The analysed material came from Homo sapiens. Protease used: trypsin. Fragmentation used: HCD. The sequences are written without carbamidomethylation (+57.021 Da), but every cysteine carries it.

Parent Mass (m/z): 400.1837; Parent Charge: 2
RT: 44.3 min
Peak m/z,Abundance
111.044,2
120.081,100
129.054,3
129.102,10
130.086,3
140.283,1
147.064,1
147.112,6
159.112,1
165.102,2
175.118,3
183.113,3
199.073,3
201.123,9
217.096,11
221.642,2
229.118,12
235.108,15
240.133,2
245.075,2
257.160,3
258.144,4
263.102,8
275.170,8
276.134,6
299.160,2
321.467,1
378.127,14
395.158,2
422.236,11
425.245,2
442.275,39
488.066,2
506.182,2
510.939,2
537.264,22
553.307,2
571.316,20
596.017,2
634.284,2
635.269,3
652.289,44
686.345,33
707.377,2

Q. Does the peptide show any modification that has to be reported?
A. No reportable modification.

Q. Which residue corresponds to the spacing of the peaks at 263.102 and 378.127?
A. The spacing of 115.025 matches aspartate (D), whose residue mass is 115.027.

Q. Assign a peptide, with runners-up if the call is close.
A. FDDFQK
How sure: 99%

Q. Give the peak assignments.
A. 147.112 y1; 275.170 y2; 422.236 y3; 537.264 y4; 652.289 y5; 263.102 b2; 378.127 b3; 129.102 y1-H2O; 130.086 y1-NH3; 257.160 y2-H2O; 258.144 y2-NH3; 634.284 y5-H2O; 635.269 y5-NH3; 235.108 a2; 276.134 int. FQ; 506.182 int. DDFQ; 120.081 imm(F)

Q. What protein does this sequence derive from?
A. Spectrin alpha chain, non-erythrocytic 1 (SPTAN1, Q13813), residues 1133 to 1138.

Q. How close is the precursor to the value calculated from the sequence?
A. Error in ppm: -2.5 (calculated m/z 400.1847).